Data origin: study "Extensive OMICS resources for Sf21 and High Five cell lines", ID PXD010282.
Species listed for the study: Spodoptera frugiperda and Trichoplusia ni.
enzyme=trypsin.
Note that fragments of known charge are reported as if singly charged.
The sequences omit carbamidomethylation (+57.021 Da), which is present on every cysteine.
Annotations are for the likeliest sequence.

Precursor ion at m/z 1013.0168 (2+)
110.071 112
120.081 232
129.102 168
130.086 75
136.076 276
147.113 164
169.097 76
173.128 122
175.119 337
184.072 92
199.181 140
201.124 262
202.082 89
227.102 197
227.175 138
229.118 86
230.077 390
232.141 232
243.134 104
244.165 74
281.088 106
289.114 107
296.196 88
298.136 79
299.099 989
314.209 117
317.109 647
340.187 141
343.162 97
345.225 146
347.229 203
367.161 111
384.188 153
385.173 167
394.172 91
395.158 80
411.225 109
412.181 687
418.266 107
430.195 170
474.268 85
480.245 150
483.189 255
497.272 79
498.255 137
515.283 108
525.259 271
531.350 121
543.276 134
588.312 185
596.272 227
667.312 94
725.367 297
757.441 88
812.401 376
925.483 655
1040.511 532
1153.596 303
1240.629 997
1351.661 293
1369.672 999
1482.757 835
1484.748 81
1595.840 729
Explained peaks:
y1 +R 175.119
y2 +G 232.141
y3 +I 345.225
y4 +E 474.268
y5 +N 588.312
y6 +H 725.367
y7 +S 812.401
y8 +L 925.483
y9 +D 1040.511
y10 +L 1153.596
y11 +S 1240.629
y12 +E 1369.672
y13 +L 1482.757
y14 +L 1595.840
b2 +DN 230.077
b3 +S 317.109
b4 +I 430.195
b5 +L 543.276
y12-H2O 1351.661
b3-H2O 299.099
b4-H2O 412.181
a2 202.082
a3 289.114
a5 515.283
int. SI-CO 173.128
int. IL-CO 199.181
int. SI 201.124
int. IL 227.175
int. LD 229.118
int. LE 243.134
int. SIL-H2O 296.196
int. SIL 314.209
imm H 110.071
Sequence: DNSILLESLDLSHNEIGR
Reliability: 0.55
Not ruled out: DNSLLLESLDLSHNEIGR (0.40)
These differ only by I and L, which have the same mass.
Neutral mass: 2024.019 Da